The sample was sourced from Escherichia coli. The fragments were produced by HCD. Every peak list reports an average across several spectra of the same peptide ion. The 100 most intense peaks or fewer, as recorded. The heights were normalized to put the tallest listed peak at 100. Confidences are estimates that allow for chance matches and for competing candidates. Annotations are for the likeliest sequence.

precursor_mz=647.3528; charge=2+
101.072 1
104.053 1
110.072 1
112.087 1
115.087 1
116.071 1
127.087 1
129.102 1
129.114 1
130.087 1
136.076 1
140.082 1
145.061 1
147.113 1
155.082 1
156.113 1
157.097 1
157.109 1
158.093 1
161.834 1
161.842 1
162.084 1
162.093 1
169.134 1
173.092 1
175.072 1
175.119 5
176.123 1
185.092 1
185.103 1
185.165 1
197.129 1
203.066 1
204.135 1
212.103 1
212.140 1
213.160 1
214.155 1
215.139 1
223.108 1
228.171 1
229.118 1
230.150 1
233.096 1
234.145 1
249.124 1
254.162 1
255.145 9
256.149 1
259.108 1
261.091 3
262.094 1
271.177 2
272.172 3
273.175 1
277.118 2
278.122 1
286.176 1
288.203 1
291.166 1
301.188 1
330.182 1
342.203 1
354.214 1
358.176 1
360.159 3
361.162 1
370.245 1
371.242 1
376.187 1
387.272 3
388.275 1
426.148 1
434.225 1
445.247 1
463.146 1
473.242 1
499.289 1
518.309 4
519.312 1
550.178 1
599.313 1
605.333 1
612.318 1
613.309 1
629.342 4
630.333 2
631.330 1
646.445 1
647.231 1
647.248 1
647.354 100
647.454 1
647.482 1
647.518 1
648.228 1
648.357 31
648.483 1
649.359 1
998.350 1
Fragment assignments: 147.11 y1 | 229.12 b2 | 342.20 b3 | 129.10 y1-H2O | 130.09 y1-NH3 | 630.33 y5-NH3 | 629.34 b6-H2O | 647.35 precursor²⁺ | 110.07 imm H | 631.33 y5-NH3 M+1
Shortlist:
- DIIHAPIC[Carbamidomethyl]NIK (confidence 55%)
- VIGFMMPKVSGK (confidence 5%)